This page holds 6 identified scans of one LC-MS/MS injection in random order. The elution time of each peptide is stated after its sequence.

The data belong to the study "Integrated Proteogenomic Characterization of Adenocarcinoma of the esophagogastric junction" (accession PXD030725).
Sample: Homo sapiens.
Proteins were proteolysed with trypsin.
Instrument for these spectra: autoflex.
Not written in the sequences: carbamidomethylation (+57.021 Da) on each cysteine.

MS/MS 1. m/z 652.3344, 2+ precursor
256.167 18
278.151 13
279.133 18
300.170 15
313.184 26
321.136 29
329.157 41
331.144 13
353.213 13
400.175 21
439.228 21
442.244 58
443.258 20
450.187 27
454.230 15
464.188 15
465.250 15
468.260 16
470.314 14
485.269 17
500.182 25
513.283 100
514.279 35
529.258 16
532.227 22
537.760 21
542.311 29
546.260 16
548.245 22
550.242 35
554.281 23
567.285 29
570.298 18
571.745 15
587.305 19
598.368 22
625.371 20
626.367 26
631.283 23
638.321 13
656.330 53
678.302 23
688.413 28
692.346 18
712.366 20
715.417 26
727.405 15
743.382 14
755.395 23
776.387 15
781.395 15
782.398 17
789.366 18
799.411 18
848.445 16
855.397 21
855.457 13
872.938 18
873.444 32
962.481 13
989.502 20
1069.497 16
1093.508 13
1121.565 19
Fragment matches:
513.283	b5
442.244	b4
329.157	internal-WAA
550.242	y5
321.136	y3
313.184	internal-ALQ
626.367	b6
678.302	y6
598.368	a6
532.227	y5-H2O
855.457	b8
Putative peptide: AIWAALQTQTSN
P(correct): 99%
Close rivals: none in contention
RT: 58.3 min

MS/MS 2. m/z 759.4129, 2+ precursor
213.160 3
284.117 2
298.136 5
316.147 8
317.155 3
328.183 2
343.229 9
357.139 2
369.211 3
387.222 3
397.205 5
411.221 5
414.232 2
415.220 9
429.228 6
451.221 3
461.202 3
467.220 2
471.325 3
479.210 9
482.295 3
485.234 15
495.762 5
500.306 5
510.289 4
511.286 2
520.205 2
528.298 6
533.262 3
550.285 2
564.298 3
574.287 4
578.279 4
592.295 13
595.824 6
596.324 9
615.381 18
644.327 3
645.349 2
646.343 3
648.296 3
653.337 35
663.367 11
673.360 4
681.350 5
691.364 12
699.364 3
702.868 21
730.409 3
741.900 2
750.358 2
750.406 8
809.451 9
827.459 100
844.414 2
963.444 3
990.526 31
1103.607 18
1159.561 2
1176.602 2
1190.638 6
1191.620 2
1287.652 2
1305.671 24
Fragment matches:
827.459	y8
653.337	y12 2+
990.526	y9
1305.671	y12
702.868	y13 2+
615.381	y6
1103.607	y10
485.234	internal-PDGSK
691.364	b6
663.367	a6
343.229	y3
415.220	b4
596.324	y11 2+ isotope
479.210	internal-N[Deamidated]SLY
809.451	y8-H2O
316.147	internal-N[Deamidated]SL
750.406	p-H2O 2+
595.824	y11 2+
528.298	b5
1190.638	y11
397.205	b4-H2O
500.306	a5
495.762	y9 2+
510.289	b5-H2O
673.360	b6-H2O
644.327	y12-H2O 2+
213.160	b2
730.409	y7
387.222	a4
471.325	y4
328.183	b3
414.232	y8 2+
1287.652	y12-H2O
357.139	internal-PDGS
Putative peptide: LVN[Deamidated]SLYPDGSKPVK
P(correct): 99%
Close rivals: none in contention
RT: 28.1 min

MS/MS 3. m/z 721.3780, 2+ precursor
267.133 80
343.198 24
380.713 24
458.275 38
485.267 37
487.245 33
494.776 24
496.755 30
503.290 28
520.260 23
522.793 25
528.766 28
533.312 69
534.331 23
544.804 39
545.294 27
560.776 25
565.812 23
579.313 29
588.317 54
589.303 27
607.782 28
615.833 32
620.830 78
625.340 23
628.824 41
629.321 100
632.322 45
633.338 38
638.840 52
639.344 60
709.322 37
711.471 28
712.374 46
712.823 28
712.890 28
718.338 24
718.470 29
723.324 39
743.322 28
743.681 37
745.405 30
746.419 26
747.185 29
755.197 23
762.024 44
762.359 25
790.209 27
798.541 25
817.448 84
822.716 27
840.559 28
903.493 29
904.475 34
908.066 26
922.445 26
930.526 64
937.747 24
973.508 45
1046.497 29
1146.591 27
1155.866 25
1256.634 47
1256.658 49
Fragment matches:
817.448	b7
267.133	y2
533.312	b5
930.526	b8
639.344	b12 2+ isotope
588.317	b11 2+
638.840	b12 2+
1256.634	y11
712.374	p-H2O 2+
628.824	y11 2+
544.804	b10 2+
485.267	b9-H2O 2+
745.405	internal-PIHHFL
579.313	b11-H2O 2+
1046.497	y9
Putative peptide: GKPIHHFLGTSTF
P(correct): 99%
Close rivals: none in contention
RT: 28.6 min

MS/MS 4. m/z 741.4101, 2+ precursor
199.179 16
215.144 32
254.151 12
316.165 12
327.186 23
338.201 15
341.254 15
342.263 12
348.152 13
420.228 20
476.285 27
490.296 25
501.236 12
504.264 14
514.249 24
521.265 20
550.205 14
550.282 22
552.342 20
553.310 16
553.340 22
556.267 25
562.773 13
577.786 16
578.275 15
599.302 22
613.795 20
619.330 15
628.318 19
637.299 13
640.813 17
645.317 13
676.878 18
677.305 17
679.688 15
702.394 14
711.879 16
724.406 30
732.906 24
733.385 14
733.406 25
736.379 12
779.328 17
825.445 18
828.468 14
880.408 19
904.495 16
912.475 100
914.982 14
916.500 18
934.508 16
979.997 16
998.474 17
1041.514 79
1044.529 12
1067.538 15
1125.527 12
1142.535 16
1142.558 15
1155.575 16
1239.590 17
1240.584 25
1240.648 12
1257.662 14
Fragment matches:
912.475	y8
1041.514	y9
724.406	y6
733.406	p-NH3 2+ isotope
490.296	y4
732.906	p-NH3 2+
521.265	y9 2+
552.342	b5-H2O
628.318	y11 2+
825.445	y7
199.179	a2
619.330	y11-H2O 2+
1142.558	y10
562.773	y10-H2O 2+
1125.527	y10-NH3
Putative peptide: LLITESTYATTIR
P(correct): 99%
Close rivals: none in contention
RT: 51.8 min

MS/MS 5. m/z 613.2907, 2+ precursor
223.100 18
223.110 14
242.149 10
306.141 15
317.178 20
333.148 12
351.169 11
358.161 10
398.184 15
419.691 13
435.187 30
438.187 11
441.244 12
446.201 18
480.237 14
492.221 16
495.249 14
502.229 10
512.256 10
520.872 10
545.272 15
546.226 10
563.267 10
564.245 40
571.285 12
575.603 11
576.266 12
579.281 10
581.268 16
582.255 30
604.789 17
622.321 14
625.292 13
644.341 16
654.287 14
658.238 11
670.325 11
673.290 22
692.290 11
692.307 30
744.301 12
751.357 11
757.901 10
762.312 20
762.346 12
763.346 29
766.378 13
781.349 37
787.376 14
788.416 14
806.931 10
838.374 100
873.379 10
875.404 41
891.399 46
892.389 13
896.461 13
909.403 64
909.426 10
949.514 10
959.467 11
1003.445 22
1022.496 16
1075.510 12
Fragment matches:
838.374	b8
909.403	b9
891.399	b9-H2O
564.245	b5-H2O
781.349	b7
435.187	internal-ASFE
582.255	b5
763.346	b7-H2O
317.178	y3
604.789	p-NH3 2+
1022.496	b10
644.341	y7
306.141	b3
892.389	b9-NH3
1075.510	b11-H2O
242.149	internal-GAL
Putative peptide: FASFEAQGALAN
P(correct): 98%
Close rivals: none in contention
RT: 49.0 min

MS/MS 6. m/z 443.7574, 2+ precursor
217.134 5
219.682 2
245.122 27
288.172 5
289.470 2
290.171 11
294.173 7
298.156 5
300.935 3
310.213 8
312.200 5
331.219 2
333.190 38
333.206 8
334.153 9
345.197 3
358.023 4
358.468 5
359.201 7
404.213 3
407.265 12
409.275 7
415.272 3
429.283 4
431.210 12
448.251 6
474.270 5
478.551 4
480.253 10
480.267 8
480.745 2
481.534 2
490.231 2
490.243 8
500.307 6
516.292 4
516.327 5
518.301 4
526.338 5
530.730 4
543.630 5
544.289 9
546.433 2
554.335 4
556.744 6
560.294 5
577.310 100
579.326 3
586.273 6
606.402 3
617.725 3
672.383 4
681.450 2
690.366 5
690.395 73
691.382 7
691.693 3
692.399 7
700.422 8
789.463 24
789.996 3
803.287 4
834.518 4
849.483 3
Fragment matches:
577.310	y4
690.395	y5
333.190	y2
789.463	y6
407.265	b4
431.210	internal-PFW
334.153	internal-FW
544.289	internal-LPFW
310.213	b3
480.267	y3
526.338	a5
560.294	y4-NH3
554.335	b5
Putative peptide: PVLPFWK
P(correct): 98%
Close rivals: none in contention
RT: 66.0 min